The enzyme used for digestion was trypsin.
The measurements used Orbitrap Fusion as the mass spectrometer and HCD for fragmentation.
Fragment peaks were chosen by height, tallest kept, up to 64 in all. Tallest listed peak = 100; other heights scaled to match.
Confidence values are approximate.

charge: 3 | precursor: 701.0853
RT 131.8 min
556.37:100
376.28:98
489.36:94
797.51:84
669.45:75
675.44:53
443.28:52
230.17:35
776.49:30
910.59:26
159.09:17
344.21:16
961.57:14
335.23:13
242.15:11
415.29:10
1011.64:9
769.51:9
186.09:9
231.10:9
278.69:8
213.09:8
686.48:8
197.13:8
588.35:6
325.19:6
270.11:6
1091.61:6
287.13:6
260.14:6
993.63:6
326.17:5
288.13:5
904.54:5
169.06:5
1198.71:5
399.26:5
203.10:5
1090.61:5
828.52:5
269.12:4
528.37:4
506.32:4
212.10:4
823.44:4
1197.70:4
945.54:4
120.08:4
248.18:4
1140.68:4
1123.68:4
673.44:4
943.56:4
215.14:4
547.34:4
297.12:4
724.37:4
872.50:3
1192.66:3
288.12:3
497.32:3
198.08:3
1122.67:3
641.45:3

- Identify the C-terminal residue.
  Lysine (K).

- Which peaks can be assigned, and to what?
  376.28 [y1], 489.36 [y2], 675.44 [y3], 776.49 [y4], 904.54 [y5], 961.57 [y6], 1090.61 [y7], 344.21 [b1], 443.28 [b2], 556.37 [b3], 669.45 [b4], 797.51 [b5], 910.59 [b6], 1011.64 [b7], 1140.68 [b8], 1197.70 [b9], 943.56 [y6-H2O], 993.63 [b7-H2O], 1122.67 [b8-H2O], 415.29 [a2], 528.37 [a3], 641.45 [a4], 769.51 [a5], 186.09 [int. GQ], 197.13 [int. LT-H2O], 203.10 [int. TE-CO], 213.09 [int. TE-H2O], 215.14 [int. LT], 231.10 [int. TE], 242.15 [int. LQ], 260.14 [int. TW-CO], 269.12 [int. GQT-H2O], 270.11 [int. TEG-H2O], 287.13 [int. GQT], 288.12 [int. TEG], 288.13 [int. TW], 159.09 [immonium W], 230.17 [whole tag], 1123.68 [b8-H2O M+1], 1198.71 [b9 M+1]

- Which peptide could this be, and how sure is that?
  [TMT6plex]-NVLLQLTEGQTWLK[TMT6plex]
Certainty: near certain, 99%
Close rivals: none found